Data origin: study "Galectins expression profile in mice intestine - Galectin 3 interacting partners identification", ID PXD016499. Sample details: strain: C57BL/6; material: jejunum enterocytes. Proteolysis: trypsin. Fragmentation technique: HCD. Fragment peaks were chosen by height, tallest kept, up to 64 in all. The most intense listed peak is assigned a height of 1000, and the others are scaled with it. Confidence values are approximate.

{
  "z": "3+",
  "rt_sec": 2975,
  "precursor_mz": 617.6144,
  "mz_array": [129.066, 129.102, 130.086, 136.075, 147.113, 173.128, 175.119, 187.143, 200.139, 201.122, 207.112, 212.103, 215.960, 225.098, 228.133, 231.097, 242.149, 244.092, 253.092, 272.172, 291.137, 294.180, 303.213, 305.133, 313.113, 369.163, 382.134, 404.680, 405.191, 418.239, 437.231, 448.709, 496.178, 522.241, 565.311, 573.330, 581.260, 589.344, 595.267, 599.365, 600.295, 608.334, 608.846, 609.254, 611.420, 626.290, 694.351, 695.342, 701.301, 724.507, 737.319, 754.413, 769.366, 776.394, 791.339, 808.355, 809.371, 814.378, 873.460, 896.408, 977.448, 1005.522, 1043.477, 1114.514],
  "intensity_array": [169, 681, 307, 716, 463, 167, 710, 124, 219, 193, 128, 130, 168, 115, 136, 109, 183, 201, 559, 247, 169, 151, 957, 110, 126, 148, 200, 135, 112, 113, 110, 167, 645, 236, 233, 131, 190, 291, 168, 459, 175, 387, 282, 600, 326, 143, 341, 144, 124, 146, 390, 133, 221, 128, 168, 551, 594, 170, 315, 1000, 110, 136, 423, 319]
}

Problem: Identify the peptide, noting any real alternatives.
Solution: DHENIQAFSDEFDKR [99%]

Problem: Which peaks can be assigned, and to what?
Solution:
y1 175.12
NI-CO internal 200.14
a2 225.10
NI internal 228.13
IQ internal 242.15
EN internal 244.09
b2 253.09
y2 303.21
b5^2+ 305.13
b6^2+ 369.16
b3 382.13
b7^2+ 404.68
y6^2+ 405.19
y3 418.24
y7^2+ 448.71
b4 496.18
y8^2+ 522.24
y4 565.31
b5 609.25
y5 694.35
b6 737.32
b7 808.36
y6 809.37
y7 896.41
y8 1043.48
y9 1114.51

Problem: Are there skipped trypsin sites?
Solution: It contains 1, located after K14.

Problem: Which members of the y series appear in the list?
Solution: y1, y2, y3, y4, y5, y6, y7, y8 and y9.

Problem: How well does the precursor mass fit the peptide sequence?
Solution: The mass error is -0.9 ppm, as the calculated m/z is 617.6150.